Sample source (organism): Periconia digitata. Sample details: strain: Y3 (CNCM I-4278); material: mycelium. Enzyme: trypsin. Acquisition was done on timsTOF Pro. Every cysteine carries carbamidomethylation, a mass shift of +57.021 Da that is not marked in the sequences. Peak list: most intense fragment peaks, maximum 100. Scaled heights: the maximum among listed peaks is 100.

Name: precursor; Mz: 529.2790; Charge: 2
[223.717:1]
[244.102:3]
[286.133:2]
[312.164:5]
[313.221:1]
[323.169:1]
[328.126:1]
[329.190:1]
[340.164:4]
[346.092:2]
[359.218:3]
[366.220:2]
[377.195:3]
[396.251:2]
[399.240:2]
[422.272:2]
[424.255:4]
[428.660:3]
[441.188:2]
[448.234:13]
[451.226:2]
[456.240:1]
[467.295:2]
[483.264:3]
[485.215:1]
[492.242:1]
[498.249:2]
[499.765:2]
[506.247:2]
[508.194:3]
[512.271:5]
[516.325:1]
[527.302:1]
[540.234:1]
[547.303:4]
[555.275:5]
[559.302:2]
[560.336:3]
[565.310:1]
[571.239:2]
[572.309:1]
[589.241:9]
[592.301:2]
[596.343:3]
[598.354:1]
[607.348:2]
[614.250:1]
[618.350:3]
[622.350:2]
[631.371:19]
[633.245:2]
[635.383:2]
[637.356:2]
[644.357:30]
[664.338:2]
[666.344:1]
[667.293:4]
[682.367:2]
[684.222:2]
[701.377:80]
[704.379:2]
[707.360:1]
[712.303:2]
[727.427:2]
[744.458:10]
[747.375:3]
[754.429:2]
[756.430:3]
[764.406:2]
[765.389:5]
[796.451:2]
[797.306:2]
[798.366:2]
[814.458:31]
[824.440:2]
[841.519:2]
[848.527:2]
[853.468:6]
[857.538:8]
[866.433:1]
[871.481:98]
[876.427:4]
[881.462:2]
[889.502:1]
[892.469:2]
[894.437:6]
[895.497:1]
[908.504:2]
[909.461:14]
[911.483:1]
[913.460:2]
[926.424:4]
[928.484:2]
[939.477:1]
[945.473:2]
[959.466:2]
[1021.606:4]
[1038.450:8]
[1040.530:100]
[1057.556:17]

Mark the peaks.
329.190: a3, 448.234: y4, 498.249: PVATE internal, 547.303: y5, 644.357: y6, 701.377: y7, 764.406: b8-H2O, 796.451: y8-H2O, 814.458: y8, 853.468: y9-H2O, 871.481: y9, 1057.556: p

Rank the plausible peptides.
WGLGPVATEK
Est. probability: 99%

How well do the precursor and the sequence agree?
Expected m/z 529.2875; deviation -16.0 ppm.

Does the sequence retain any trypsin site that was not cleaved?
Zero.